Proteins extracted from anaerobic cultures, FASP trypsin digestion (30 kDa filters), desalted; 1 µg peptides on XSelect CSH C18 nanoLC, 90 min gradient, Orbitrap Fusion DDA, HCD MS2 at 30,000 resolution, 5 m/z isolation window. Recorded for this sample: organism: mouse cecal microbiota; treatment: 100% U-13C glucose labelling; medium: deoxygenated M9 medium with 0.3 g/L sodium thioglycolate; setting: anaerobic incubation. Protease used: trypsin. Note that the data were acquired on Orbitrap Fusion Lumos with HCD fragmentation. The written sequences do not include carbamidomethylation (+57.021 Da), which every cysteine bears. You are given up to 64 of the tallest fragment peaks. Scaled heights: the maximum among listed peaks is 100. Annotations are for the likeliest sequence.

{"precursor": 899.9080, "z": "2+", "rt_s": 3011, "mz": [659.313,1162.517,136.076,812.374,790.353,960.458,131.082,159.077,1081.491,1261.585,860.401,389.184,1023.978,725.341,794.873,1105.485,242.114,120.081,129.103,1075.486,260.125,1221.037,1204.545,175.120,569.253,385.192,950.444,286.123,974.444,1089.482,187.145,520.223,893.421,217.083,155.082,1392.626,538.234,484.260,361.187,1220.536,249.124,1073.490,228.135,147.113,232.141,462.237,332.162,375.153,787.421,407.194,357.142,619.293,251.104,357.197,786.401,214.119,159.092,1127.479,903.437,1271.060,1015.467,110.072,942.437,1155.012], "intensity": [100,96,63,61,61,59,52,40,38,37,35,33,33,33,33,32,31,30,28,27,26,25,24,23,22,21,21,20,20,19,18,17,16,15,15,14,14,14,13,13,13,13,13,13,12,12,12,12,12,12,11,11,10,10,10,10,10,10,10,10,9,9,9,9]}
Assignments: 120.081 = imm F | 131.082 = a2 | 159.077 = b2 | 175.120 = y1 | 232.141 = y2 | 242.114 = b3-H2O | 249.124 = int TF | 260.125 = b3 | 361.187 = y3 | 389.184 = b4-H2O | 407.194 = b4 | 520.223 = b5-H2O | 538.234 = b5 | 619.293 = b6-H2O | 659.313 = y6 | 790.353 = y7 | 903.437 = y8 | 960.458 = y9 | 1075.486 = y10 | 1162.517 = y11 | 1261.585 = y12 | 1392.626 = y13
Hits:
#1 SATFMVSDGIMPSNEGR, probability 99%
PTMs: none
Calculated monoisotopic mass: 1797.8026 Da
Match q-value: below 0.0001